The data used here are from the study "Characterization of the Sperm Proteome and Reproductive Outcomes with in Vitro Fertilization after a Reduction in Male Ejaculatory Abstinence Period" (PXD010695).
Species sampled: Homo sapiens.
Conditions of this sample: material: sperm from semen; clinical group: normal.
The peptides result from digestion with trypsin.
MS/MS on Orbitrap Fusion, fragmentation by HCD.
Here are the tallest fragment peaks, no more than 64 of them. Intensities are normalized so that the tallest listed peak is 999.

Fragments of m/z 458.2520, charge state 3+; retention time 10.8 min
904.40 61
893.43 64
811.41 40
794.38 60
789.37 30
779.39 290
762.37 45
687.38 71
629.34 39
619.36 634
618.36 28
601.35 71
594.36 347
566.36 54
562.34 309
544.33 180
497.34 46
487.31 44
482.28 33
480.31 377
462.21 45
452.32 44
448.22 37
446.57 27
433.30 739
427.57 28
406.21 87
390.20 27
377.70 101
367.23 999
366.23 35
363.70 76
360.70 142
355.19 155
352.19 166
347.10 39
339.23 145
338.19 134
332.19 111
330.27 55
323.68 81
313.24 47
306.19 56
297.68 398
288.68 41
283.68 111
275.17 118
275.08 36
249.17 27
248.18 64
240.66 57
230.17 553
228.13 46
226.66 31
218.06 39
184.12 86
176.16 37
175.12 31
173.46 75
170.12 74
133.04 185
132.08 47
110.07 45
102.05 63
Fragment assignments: 433.30 y2 +GK[+229.1629], 562.34 y3 +E, 619.36 y4 +G, 779.39 y5 +C[+57.0215], 390.20 y5++, 893.43 y6 +N, 480.31 b2 +[+229.1629]-LH, 240.66 b2++, 594.36 b3 +N, 297.68 b3++, 377.70 b4++ +C[+57.0215], 811.41 b5 +G, 406.21 b5++, 544.33 y3-H2O, 601.35 y4-H2O, 762.37 y5-NH3, 288.68 b3-H2O++, 794.38 b5-NH3, 462.21 b6-NH3++, 452.32 a2, 566.36 a3, 218.06 int. C[+57.0215]G, 275.08 int. NC[+57.0215], 347.10 int. C[+57.0215]GE, 102.05 imm(E), 110.07 imm(H), 133.04 imm(C(cam)), 230.17 tag ion
First choice: [+229.1629]-LHNC[+57.0215]GEGK[+229.1629] (0.70)
Precursor neutral mass: 1371.734 Da